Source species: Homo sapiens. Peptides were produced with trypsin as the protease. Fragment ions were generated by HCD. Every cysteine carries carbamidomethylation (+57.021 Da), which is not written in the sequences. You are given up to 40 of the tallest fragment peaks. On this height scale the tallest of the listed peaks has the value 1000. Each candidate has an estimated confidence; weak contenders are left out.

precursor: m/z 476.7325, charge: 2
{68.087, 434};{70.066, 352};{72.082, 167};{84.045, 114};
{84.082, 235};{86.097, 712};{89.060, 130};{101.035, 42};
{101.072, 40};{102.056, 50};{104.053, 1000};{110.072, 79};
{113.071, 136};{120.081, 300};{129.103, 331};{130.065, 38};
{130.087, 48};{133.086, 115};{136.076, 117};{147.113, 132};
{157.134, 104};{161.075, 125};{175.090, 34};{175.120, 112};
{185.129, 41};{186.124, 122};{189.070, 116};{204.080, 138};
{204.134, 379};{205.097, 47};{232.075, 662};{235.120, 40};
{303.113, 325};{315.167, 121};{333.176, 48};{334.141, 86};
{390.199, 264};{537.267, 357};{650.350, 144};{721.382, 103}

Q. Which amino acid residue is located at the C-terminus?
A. It is lysine (K).

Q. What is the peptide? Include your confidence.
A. (carb)-GMALFGEGK - very strong, 99%

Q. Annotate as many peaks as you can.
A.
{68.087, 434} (?);{70.066, 352} (?);{72.082, 167} (?);{84.045, 114} (E-H2O immonium);
{84.082, 235} (K-NH3 immonium);{86.097, 712} (L/I immonium);{89.060, 130} (?);{101.035, 42} (b1);
{101.072, 40} (?);{102.056, 50} (E immonium);{104.053, 1000} (M immonium);{110.072, 79} (?);
{113.071, 136} (?);{120.081, 300} (F immonium);{129.103, 331} (y1-H2O);{130.065, 38} (?);
{130.087, 48} (y1-NH3);{133.086, 115} (?);{136.076, 117} (?);{147.113, 132} (y1);
{157.134, 104} (internal AL-CO);{161.075, 125} (?);{175.090, 34} (?);{175.120, 112} (?);
{185.129, 41} (internal AL);{186.124, 122} (y2-H2O);{189.070, 116} (?);{204.080, 138} (a2);
{204.134, 379} (y2);{205.097, 47} (internal FG);{232.075, 662} (b2);{235.120, 40} (?);
{303.113, 325} (b3);{315.167, 121} (y3-H2O);{333.176, 48} (y3);{334.141, 86} (internal FGE);
{390.199, 264} (y4);{537.267, 357} (y5);{650.350, 144} (y6);{721.382, 103} (y7)